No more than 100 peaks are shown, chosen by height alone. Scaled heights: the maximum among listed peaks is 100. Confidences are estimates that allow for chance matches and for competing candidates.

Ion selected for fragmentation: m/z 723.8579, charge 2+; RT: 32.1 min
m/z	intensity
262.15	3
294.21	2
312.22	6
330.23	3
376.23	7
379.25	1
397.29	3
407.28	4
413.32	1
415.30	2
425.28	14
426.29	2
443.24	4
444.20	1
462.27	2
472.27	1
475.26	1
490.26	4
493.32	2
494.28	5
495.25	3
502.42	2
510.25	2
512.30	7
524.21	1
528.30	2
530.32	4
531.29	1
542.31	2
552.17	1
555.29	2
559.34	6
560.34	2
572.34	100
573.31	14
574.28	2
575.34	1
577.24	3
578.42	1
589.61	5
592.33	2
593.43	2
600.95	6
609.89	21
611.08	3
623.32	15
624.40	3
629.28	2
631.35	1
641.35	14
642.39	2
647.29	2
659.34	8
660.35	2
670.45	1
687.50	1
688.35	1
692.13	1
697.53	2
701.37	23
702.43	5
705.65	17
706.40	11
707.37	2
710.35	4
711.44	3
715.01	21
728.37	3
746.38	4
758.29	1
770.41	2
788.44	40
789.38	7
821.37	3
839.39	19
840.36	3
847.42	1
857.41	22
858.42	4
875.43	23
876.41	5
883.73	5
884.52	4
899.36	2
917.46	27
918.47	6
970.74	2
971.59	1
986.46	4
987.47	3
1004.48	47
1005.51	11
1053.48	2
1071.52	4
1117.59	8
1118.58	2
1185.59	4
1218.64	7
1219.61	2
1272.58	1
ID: EVTLSESEPVNSR (confidence 0.99)
Chemical formula: C59H99N17O25
Calculated monoisotopic mass: 1445.6998 Da
Precursor mass error: +1.0 ppm
Share of listed intensity explained: 73%
Bonds covered: 9 of 12
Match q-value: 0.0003
Source protein: Protocadherin Fat 4 (FAT4, Q6V0I7)
Residues: 1002-1014
Order taken from the database: E1-V2, P9-V10, S12-R13
Peak labels: 262.15 [y2] | 376.23 [y3] | 572.34 [y5] | 701.37 [y6] | 788.44 [y7] | 917.46 [y8] | 1004.48 [y9] | 1117.59 [y10] | 559.34 [y10 2+] | 1218.64 [y11] | 609.89 [y11 2+] | 330.23 [b3] | 443.24 [b4] | 530.32 [b5] | 659.34 [b6] | 746.38 [b7] | 875.43 [b8] | 1071.52 [b10] | 1185.59 [b11] | 555.29 [y5-NH3] | 986.46 [y9-H2O] | 312.22 [b3-H2O] | 425.28 [b4-H2O] | 512.30 [b5-H2O] | 641.35 [b6-H2O] | 728.37 [b7-H2O] | 857.41 [b8-H2O] | 1053.48 [b10-H2O] | 715.01 [parent-H2O 2+] | 426.29 [b4-H2O 13C] | 444.20 [b4 13C] | 531.29 [b5 13C] | 573.31 [y5 13C] | 642.39 [b6-H2O 13C] | 660.35 [b6 13C] | 702.43 [y6 13C] | 789.38 [y7 13C] | 858.42 [b8-H2O 13C] | 876.41 [b8 13C] | 918.47 [y8 13C] | 1005.51 [y9 13C] | 1118.58 [y10 13C] | 1219.61 [y11 13C]

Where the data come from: The analysed material came from Homo sapiens. Sample details: method: Orbitrap Fusion Lumos, chymotrypsin digest, CID. The digesting enzyme was chymotrypsin. Fragment ions were generated by CID. Fragment m/z values are accurate only to about 0.5.